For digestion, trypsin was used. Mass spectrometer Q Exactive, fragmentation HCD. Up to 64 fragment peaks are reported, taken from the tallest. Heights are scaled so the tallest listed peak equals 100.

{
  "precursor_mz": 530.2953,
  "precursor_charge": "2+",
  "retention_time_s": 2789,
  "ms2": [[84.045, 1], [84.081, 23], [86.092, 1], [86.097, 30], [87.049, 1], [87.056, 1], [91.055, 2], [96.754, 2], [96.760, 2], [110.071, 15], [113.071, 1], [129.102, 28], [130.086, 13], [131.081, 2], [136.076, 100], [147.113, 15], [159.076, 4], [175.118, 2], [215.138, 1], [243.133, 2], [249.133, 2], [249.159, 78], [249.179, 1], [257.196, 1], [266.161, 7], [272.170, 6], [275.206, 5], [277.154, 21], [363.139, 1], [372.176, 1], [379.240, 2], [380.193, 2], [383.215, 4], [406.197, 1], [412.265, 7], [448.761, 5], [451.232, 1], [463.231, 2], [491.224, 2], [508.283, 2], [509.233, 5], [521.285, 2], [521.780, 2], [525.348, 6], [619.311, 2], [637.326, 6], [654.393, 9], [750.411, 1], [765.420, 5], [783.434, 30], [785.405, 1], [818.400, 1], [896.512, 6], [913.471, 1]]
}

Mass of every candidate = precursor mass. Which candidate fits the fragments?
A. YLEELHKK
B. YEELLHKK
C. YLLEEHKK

A - YLEELHKK.

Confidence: almost certain, 99%
Peak labels:
mz,ion
147.11,y1+
275.21,y2+
412.27,y3+
525.35,y4+
654.39,y5+
783.43,y6+
896.51,y7+
448.76,y7++
277.15,b2+
406.20,b3+
913.47,b7+
129.10,y1-H2O+
130.09,y1-NH3+
257.20,y2-H2O+
765.42,y6-H2O+
383.22,y6-H2O++
249.16,a2+
521.29,p-H2O++
521.78,p-NH3++
215.14,internal LE-CO
243.13,internal LE
266.16,internal HK
372.18,internal LEE
380.19,internal ELH
508.28,internal ELHK
509.23,internal EELH
84.05,E-H2O immonium
84.08,K-NH3 immonium
86.10,L/I immonium
110.07,H immonium
136.08,Y immonium